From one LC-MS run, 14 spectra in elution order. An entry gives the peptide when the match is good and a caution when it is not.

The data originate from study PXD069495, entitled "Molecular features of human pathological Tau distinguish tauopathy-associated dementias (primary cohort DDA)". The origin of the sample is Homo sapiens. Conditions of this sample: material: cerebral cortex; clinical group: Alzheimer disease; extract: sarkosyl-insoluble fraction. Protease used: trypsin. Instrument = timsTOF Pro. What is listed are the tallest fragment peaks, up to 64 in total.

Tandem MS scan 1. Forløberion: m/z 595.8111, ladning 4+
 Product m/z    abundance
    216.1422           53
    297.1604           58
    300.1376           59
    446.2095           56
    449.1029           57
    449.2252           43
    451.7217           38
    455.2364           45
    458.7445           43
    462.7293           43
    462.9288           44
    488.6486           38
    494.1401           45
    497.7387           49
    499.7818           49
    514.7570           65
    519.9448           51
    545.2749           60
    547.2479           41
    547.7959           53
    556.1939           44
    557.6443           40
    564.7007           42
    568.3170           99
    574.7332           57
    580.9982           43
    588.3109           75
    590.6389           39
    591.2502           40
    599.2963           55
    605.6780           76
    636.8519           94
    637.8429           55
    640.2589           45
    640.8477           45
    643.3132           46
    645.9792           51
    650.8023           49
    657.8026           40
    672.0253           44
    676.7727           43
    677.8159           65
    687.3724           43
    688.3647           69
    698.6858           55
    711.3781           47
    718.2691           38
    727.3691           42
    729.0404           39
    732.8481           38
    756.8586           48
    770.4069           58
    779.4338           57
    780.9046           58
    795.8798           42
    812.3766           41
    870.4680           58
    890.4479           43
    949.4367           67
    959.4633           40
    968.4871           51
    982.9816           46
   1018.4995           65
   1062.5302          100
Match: VTSKC[+47.9847]GSLGNIHHKPGGGQVEVK
Reliability: unlikely, 30%
Also possible: none close
Peak assignments: 499.7818 [y10^2]; 568.3170 [y11^2]; 636.8519 [y12^2]; 727.3691 [y21^3]; 770.4069 [y15-17^2]; 795.8798 [b15-17^2]; 870.4680 [y9]; 982.9816 [y19^2]

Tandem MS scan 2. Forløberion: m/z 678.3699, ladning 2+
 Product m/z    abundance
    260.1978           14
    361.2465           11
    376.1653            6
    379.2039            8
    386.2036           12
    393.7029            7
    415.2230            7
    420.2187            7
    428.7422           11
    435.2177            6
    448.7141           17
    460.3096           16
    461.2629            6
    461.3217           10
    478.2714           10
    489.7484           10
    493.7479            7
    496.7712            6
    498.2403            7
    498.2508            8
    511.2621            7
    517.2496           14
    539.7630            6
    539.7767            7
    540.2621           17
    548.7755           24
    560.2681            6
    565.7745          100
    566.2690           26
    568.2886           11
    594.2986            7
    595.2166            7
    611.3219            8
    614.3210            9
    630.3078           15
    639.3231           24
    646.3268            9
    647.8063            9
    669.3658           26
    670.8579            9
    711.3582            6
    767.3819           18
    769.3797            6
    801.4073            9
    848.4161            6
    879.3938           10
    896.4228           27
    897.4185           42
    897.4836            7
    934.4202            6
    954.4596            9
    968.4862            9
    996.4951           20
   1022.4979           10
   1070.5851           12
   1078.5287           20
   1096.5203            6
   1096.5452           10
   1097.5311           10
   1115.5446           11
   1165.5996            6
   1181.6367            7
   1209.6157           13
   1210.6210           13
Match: REPGAGAQEVTLK
Reliability: confident, 99%
Also possible: none close
Peak assignments: 260.1978 [y2]; 361.2465 [y3]; 448.7141 [b9^2]; 460.3096 [y4]; 478.2714 [y10-18^2]; 498.2508 [b10^2]; 511.2621 [b5]; 539.7630 [b11-18^2]; 540.2621 [b11-17^2]; 548.7755 [b11^2]; 568.2886 [b6]; 639.3231 [b7]; 669.3658 [prec-18^2]; 767.3819 [b8]; 879.3938 [b9-17]; 896.4228 [b9]; 1070.5851 [y11]; 1078.5287 [b11-18]; 1096.5452 [b11]; 1181.6367 [y12-18]; 1209.6157 [b12]; 1210.6210 [b12 13C]

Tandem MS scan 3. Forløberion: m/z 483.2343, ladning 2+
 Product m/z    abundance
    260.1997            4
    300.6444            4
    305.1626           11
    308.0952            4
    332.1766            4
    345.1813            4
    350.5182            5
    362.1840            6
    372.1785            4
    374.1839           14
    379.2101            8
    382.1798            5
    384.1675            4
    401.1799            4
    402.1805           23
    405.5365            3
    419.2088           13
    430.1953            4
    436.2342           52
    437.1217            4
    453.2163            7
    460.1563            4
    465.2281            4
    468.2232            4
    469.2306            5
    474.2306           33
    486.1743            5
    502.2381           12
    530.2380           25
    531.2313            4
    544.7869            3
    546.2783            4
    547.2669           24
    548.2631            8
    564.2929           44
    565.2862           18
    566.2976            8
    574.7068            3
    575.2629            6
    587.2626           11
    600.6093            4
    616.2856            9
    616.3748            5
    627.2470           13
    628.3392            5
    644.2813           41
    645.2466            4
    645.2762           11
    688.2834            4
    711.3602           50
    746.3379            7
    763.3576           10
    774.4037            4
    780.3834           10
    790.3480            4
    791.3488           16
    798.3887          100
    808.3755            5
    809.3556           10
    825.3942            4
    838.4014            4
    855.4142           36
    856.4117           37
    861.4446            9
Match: unassigned

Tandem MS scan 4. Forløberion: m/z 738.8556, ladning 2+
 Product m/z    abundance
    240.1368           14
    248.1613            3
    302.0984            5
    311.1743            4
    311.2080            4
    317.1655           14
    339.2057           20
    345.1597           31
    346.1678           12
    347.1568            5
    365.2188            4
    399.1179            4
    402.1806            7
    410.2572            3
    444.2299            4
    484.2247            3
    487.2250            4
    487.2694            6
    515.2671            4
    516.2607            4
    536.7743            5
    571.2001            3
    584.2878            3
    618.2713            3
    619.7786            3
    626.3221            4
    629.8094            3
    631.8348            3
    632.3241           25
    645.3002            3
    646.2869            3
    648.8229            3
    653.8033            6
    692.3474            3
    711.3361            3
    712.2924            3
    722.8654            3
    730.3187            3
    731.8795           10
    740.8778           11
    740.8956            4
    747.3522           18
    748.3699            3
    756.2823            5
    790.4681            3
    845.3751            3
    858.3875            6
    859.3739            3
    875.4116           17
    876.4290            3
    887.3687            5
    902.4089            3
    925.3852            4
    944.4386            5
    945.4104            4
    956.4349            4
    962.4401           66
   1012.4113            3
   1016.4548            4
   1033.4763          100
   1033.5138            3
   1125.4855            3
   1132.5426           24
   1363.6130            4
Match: LGC[+71.0371]VASQN[+0.9840]GEDAIK
Reliability: confident, 99%
Also possible: none close
Peak assignments: 302.0984 [int N[+0.9840]GE]; 317.1655 [a3]; 345.1597 [b3]; 402.1806 [int GC[+71.0371]VA]; 444.2299 [b4]; 487.2694 [a5]; 515.2671 [b5]; 584.2878 [b6-18]; 632.3241 [y6]; 645.3002 [y12-17^2]; 653.8033 [y12^2]; 730.3187 [y7-17]; 747.3522 [y7]; 845.3751 [b8]; 858.3875 [y8-17]; 875.4116 [y8]; 902.4089 [b9]; 944.4386 [y9-18]; 945.4104 [y9-17]; 962.4401 [y9]; 1016.4548 [y10-17]; 1033.4763 [y10]; 1132.5426 [y11]; 1363.6130 [y13]

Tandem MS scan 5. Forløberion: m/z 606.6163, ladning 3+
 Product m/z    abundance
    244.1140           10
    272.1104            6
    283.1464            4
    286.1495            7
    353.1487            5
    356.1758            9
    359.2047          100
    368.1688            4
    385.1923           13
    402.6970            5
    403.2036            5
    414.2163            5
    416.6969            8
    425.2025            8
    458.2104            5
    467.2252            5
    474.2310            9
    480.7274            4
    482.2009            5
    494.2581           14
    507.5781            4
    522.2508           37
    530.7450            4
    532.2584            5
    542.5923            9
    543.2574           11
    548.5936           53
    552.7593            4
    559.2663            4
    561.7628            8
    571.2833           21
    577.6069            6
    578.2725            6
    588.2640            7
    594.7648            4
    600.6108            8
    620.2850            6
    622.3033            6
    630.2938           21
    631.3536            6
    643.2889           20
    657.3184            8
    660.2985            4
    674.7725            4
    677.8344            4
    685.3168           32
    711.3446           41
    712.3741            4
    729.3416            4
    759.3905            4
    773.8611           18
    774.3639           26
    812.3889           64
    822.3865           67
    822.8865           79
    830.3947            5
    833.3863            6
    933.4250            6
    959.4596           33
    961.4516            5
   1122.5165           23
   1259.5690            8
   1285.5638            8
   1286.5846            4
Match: no confident match

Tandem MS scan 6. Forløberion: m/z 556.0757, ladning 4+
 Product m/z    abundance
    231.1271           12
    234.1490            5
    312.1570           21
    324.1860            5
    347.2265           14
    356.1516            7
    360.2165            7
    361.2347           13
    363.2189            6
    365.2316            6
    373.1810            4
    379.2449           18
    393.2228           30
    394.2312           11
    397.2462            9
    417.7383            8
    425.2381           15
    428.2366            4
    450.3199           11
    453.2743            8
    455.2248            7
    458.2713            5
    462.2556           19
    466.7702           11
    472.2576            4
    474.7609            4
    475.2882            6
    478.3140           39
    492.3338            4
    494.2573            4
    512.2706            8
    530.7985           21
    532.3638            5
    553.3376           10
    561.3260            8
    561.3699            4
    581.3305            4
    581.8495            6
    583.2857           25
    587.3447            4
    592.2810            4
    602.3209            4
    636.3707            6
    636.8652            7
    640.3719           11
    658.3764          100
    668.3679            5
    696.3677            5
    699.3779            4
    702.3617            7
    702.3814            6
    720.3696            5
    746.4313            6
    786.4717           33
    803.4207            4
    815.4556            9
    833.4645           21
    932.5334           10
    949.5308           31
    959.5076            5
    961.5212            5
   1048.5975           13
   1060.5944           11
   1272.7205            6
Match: IKHVPGGGSVQIVYKPVDLSK
Reliability: confident, 99%
Also possible: none close
Peak assignments: 234.1490 [y2]; 312.1570 [int PVD]; 347.2265 [y3]; 361.2347 [b3-18]; 365.2316 [int KHV]; 379.2449 [b3]; 425.2381 [int PVDL]; 450.3199 [a4]; 455.2248 [int PGGGSV]; 462.2556 [y4]; 466.7702 [b10^2]; 478.3140 [b4]; 512.2706 [int PVDLS]; 530.7985 [b11^2]; 561.3260 [y5]; 587.3447 [b12^2]; 636.3707 [y11-18^2]; 636.8652 [b13^2]; 640.3719 [y6-18]; 658.3764 [y6]; 746.4313 [b8]; 786.4717 [y7]; 815.4556 [b9-18]; 833.4645 [b9]; 932.5334 [b10]; 949.5308 [y8]; 1048.5975 [y9]; 1060.5944 [b11]

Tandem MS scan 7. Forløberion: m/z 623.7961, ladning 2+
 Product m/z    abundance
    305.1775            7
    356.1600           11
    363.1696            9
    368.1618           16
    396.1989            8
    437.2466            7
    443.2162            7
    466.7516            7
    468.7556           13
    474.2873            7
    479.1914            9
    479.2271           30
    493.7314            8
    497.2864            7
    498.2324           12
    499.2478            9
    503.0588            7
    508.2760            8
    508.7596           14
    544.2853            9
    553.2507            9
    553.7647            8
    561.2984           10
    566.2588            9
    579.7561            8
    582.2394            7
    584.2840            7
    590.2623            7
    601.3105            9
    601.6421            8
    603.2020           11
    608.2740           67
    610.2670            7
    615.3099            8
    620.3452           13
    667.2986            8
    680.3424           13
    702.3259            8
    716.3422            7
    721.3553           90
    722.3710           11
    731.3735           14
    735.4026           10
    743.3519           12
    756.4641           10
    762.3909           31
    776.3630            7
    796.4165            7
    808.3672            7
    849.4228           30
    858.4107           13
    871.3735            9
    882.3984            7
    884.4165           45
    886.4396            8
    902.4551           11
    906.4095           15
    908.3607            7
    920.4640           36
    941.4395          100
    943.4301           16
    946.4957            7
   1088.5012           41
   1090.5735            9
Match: SAFGYLEC[+71.0371]SAK
Reliability: confident, 99%
Also possible: none close
Peak assignments: 305.1775 [y3]; 363.1696 [b4]; 368.1618 [int FGY]; 479.2271 [y4]; 590.2623 [y5-18]; 608.2740 [y5]; 721.3553 [y6]; 884.4165 [y7]; 941.4395 [y8]; 1088.5012 [y9]

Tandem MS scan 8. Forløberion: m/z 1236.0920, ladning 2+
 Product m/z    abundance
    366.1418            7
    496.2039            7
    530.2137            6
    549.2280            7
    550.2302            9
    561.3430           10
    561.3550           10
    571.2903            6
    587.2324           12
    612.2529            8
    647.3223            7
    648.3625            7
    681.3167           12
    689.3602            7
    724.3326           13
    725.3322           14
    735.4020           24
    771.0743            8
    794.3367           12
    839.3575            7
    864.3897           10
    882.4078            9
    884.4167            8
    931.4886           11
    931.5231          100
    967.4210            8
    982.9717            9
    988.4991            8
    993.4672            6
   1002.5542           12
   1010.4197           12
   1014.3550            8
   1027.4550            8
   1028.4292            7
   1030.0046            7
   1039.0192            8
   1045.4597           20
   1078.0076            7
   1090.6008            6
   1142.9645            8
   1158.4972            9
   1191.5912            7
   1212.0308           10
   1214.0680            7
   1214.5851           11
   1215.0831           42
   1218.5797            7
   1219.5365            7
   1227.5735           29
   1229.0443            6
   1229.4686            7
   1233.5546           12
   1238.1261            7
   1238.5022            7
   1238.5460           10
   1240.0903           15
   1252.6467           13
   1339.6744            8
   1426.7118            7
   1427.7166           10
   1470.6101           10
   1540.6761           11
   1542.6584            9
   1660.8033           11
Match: SGYSTAR[+0.9840]SAYSSYSAPVSSSLSVR
Reliability: probable, 90%
Also possible: none close
Peak assignments: 496.2039 [b5]; 549.2280 [b6-18]; 561.3430 [y5]; 648.3625 [y6]; 724.3326 [b7]; 735.4020 [y7]; 794.3367 [b8-17]; 864.3897 [b9-18]; 882.4078 [b9]; 931.5231 [y9]; 988.4991 [y19^2]; 1002.5542 [y10]; 1027.4550 [b10-18]; 1028.4292 [b10-17]; 1030.0046 [y20-18^2]; 1039.0192 [y20^2]; 1045.4597 [b10]; 1219.5365 [b12]; 1227.5735 [prec-17^2]; 1252.6467 [y12]; 1339.6744 [y13]; 1426.7118 [y14]; 1427.7166 [y14 13C]; 1540.6761 [b15]; 1660.8033 [y16]

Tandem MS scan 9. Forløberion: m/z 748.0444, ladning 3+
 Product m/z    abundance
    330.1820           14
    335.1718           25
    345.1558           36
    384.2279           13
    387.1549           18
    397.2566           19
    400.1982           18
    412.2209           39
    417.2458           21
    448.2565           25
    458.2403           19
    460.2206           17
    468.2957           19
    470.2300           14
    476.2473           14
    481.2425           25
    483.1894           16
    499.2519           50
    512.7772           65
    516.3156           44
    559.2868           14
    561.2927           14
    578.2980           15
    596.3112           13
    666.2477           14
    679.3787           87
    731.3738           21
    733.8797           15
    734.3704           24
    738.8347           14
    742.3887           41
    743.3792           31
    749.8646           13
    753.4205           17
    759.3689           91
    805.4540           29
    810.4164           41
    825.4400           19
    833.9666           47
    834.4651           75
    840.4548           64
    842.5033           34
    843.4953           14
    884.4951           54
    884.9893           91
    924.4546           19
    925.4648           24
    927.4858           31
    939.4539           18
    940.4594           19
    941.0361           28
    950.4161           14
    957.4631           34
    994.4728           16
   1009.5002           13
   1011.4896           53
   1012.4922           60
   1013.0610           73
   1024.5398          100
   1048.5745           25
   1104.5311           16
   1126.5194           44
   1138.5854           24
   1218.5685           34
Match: PGSAVSPYPTFNPSSDVAALHK
Reliability: confident, 99%
Also possible: none close
Peak assignments: 397.2566 [y3]; 412.2209 [b5]; 460.2206 [int PTFN]; 468.2957 [y4]; 481.2425 [b6-18]; 499.2519 [b6]; 512.7772 [y10^2]; 561.2927 [y11-17^2]; 578.2980 [b7-18]; 596.3112 [b7]; 731.3738 [a8]; 733.8797 [y14-17^2]; 742.3887 [y14^2]; 753.4205 [y7]; 759.3689 [b8]; 840.4548 [y8]; 927.4858 [y9]; 939.4539 [b10-18]; 940.4594 [b10-18 13C]; 957.4631 [b10]; 1024.5398 [y10]; 1104.5311 [b11]; 1138.5854 [y11]; 1218.5685 [b12]

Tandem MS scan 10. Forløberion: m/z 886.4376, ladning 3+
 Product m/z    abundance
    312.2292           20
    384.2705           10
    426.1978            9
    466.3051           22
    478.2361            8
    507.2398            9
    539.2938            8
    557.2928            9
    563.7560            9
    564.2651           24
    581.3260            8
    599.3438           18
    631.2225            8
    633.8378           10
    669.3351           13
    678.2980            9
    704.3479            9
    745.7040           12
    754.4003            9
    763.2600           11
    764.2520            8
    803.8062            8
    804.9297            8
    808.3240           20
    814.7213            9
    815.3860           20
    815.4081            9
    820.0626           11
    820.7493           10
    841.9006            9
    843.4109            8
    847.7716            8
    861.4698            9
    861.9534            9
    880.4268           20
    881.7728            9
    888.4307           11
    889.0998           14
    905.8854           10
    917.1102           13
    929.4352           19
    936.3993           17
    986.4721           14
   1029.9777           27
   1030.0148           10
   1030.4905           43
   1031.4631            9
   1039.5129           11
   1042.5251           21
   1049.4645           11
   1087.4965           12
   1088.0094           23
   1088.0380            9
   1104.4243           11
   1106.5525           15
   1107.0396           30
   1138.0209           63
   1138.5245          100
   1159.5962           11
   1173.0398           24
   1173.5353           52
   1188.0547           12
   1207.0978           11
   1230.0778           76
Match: VVLATDPDADRLAAAELQEN[+0.9840]GC[+71.0371]WK
Reliability: probable, 85%
Also possible: none close
Peak assignments: 312.2292 [b3]; 466.3051 [b5-18]; 507.2398 [y3]; 564.2651 [y4]; 581.3260 [b6-18]; 599.3438 [b6]; 633.8378 [b12^2]; 804.9297 [b16^2]; 808.3240 [y6]; 861.4698 [b17^2]; 880.4268 [prec-18^3]; 888.4307 [y15^2]; 936.3993 [y7]; 1029.9777 [y18^2]; 1031.4631 [y8-18]; 1049.4645 [y8]; 1087.4965 [y19^2]; 1138.0209 [y20^2]; 1138.5245 [y20^2 13C]; 1173.5353 [y21^2]; 1230.0778 [y22^2]

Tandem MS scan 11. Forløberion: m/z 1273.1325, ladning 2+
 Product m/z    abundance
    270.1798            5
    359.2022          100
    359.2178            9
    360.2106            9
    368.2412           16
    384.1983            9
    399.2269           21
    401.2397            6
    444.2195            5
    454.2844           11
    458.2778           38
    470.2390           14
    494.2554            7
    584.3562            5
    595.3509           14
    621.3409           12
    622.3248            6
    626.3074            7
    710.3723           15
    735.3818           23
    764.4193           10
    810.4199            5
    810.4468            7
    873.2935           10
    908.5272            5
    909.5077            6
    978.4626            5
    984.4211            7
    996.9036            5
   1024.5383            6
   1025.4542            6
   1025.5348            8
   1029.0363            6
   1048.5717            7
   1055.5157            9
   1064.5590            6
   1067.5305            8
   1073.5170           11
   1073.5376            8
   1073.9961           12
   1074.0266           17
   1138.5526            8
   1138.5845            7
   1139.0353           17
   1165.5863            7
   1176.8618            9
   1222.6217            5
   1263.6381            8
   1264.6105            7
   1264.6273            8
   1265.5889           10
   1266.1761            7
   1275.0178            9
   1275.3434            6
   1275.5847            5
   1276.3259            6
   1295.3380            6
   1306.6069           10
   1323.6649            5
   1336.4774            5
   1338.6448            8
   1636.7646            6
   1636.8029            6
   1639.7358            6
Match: GLVEPVDVVDNADGTQ[+0.9840]TVNYVPSR
Reliability: likely, 80%
Also possible: none close
Peak assignments: 270.1798 [b3]; 359.2022 [y3]; 399.2269 [b4]; 458.2778 [y4]; 595.3509 [b6]; 621.3409 [y5]; 710.3723 [b7]; 735.3818 [y6]; 908.5272 [b9]; 1064.5590 [y9]; 1074.0266 [y20^2]; 1138.5526 [y21^2]; 1165.5863 [y10]; 1222.6217 [y11]; 1264.6105 [prec-17^2]; 1306.6069 [b13-17]; 1323.6649 [b13]

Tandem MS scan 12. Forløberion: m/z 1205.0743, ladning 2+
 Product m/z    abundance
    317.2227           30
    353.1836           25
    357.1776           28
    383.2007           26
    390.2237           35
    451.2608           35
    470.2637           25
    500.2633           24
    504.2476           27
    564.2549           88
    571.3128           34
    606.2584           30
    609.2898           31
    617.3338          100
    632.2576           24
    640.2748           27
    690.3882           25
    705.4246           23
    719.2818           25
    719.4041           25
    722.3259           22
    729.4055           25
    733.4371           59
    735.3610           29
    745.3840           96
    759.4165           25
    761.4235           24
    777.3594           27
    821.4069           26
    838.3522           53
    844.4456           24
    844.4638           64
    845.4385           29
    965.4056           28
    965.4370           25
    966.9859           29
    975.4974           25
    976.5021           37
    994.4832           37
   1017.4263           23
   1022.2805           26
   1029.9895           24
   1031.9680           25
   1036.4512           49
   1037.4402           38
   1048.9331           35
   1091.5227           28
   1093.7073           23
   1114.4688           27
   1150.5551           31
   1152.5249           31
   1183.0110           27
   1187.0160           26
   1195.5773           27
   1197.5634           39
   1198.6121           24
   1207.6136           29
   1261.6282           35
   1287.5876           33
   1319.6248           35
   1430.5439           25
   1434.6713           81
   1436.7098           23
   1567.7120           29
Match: VEQLFQVMN[+0.9840]GILAQDSAC[+71.0371]SQR
Reliability: confident, 98%
Also possible: none close
Peak assignments: 357.1776 [b3]; 470.2637 [b4]; 564.2549 [y4]; 617.3338 [b5]; 722.3259 [y6]; 745.3840 [b6]; 844.4638 [b7]; 965.4056 [y8]; 975.4974 [b8]; 1036.4512 [y9]; 1319.6248 [y12]; 1434.6713 [y13]

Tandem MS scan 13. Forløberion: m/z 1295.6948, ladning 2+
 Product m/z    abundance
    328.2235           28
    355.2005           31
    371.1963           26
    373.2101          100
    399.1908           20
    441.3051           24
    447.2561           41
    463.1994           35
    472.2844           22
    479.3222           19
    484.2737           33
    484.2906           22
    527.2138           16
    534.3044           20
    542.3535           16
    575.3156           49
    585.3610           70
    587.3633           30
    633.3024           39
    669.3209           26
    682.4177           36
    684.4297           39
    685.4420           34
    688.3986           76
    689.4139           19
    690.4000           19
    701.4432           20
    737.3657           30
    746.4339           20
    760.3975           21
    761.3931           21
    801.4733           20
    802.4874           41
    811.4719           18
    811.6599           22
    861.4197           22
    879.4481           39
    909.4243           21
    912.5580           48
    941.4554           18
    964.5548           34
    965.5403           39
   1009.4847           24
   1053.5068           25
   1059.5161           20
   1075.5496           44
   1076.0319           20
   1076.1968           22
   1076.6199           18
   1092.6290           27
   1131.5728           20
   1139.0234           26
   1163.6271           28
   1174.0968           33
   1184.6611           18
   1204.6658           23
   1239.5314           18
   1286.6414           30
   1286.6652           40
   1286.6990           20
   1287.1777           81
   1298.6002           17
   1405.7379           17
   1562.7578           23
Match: IITITGTQDQIQNAQYLLQNSVK via the M+1 peak
Reliability: possible, 40%
Also possible: IITITGTQDQIQN[+0.9840]AQYLLQNSVK (unlikely, 15%); IITITGTQDQ[+0.9840]IQNAQYLLQNSVK (unlikely, 15%); IITITGTQ[+0.9840]DQIQNAQYLLQNSVK (unlikely, 15%)
Peak assignments for the leading candidate: 328.2235 [b3]; 373.2101 [int TITG]; 441.3051 [b4]; 447.2561 [y4]; 542.3535 [b5]; 575.3156 [y5]; 682.4177 [b7-18]; 688.3986 [y6]; 801.4733 [y7]; 964.5548 [y8]; 1131.5728 [y20^2]; 1163.6271 [y10]; 1184.6611 [b11]; 1286.6990 [prec-17^2]; 1405.7379 [y12]

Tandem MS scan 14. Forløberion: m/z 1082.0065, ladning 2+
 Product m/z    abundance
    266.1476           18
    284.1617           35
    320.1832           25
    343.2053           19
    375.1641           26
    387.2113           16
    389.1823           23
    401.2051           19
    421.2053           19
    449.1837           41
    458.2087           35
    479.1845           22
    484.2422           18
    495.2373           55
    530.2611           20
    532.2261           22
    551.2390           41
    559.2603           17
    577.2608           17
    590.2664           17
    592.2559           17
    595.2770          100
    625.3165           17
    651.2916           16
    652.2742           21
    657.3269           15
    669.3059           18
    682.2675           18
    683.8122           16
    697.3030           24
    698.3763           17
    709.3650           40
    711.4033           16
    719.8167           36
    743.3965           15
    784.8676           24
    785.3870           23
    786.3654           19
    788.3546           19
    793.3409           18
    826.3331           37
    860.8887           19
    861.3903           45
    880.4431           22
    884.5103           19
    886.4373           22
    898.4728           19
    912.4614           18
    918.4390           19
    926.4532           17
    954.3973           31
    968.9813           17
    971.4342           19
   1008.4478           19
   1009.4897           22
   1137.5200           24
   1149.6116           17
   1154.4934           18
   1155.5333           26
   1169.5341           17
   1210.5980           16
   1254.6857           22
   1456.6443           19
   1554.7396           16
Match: FDWTFEQTVETAITC[+71.0371]LST
Reliability: probable, 90%
Also possible: none close
Peak assignments: 320.1832 [y3]; 401.2051 [int VETA]; 449.1837 [b3]; 532.2261 [b4-18]; 577.2608 [y5-18]; 595.2770 [y5]; 669.3059 [a5]; 697.3030 [b5]; 826.3331 [b6]; 880.4431 [y8]; 954.3973 [b7]; 1009.4897 [y9]; 1154.4934 [b9]